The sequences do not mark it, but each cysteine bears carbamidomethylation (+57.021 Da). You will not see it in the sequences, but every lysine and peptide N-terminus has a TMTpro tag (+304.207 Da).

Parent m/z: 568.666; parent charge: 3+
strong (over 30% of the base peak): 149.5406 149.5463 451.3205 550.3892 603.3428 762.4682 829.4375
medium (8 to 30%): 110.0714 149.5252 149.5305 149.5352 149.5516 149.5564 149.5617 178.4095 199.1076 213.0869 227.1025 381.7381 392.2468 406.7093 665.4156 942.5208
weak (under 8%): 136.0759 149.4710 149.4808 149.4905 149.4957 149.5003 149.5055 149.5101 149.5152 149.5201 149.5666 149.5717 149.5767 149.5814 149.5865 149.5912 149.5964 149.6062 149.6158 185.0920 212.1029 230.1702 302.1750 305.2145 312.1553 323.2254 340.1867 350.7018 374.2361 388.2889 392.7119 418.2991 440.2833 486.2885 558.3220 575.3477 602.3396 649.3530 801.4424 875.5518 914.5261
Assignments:
- 185.0920: PD-CO internal
- 199.1076: PE-CO internal
- 212.1029: PN internal
- 213.0869: PD internal
- 227.1025: PE internal
- 305.2145: tag ion
- 312.1553: PDV internal
- 340.1867: PEL internal
- 381.7381: y4²⁺
- 392.2468: b1
- 451.3205: y1
- 550.3892: y2
- 575.3477: a3
- 603.3428: b3
- 665.4156: y3
- 762.4682: y4
- 801.4424: a5
- 829.4375: b5
- 875.5518: y5
- 914.5261: a6
- 942.5208: b6
First choice: SPNPELPDVK
How sure: 99%
Mods: only the fixed ones
Share of listed intensity explained: 59%
Organism: Bos taurus
Measured neutral mass: 1702.976 Da
Specificity: one end was not made by the enzyme
Stretches of unproven order: P2-N3, P4-E5

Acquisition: Sample from Homo sapiens. Experimental condition: strain: HCT116; material: cell lysate; extract: soluble fraction after 48-58 °C heat gradient; multiplexed treatments: water control, O-acetyl-ADP-ribose, ADP-ribose, nicotinamide, NAD, AMP (1 mM each). Proteins were cut into peptides with trypsin. Tandem mass spectra were obtained on Orbitrap Fusion Lumos by means of HCD fragmentation.